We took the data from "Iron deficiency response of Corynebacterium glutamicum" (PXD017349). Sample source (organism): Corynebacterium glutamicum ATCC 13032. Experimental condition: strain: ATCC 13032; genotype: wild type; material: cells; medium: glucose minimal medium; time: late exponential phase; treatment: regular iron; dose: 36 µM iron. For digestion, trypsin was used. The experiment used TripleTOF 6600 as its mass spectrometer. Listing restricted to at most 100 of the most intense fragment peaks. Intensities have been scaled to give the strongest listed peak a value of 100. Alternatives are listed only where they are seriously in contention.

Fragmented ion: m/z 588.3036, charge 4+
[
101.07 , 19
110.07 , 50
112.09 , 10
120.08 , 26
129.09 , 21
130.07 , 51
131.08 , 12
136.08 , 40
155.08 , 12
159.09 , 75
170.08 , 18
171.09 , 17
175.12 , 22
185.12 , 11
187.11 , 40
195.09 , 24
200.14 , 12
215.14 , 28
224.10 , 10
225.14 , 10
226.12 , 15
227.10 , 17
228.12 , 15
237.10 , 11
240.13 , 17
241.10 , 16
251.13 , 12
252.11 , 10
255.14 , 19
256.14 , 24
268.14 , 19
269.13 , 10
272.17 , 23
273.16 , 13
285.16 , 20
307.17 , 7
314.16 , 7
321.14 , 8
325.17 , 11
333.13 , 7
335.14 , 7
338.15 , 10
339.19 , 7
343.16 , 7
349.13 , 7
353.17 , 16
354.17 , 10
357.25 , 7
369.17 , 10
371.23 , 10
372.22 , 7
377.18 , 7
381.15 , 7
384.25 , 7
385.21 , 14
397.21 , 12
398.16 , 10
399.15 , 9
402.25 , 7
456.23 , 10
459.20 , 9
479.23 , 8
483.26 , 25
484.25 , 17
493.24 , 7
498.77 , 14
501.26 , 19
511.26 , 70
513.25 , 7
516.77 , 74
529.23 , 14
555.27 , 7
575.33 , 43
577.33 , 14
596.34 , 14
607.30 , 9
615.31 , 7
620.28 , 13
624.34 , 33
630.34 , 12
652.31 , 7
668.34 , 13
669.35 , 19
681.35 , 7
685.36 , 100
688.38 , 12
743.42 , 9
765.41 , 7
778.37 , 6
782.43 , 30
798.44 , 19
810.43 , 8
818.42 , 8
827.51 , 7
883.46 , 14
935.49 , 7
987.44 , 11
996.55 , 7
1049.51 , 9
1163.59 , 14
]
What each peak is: 175.12 y1, 402.25 y3, 685.36 y6, 798.44 y7, 935.49 y8, 1163.59 y11, 511.26 b4, 624.34 b5, 810.43 b6, 607.30 b16^3, 668.34 y6-NH3, 516.77 y10-NH3^2, 268.14 b2-NH3, 101.07 a1, 782.43 a6, 110.07 imm. H, 112.09 imm. R-NH3, 136.08 imm. Y, 159.09 imm. W
Peptide call: QRPELWTLYNGGHLPGENIR
Conf.: 98%
Mass error: -5.3 ppm; Bonds covered: 10 of 19; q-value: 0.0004; Source protein: Sulfate adenylyltransferase subunit 2 (Cgl2815, Q8NLX1); Position in protein: 165-184; Observed mass: 2349.185 Da; Order taken from the database: Q1-E4, T7-Y9, N10-G12, P15-G16, N18-I19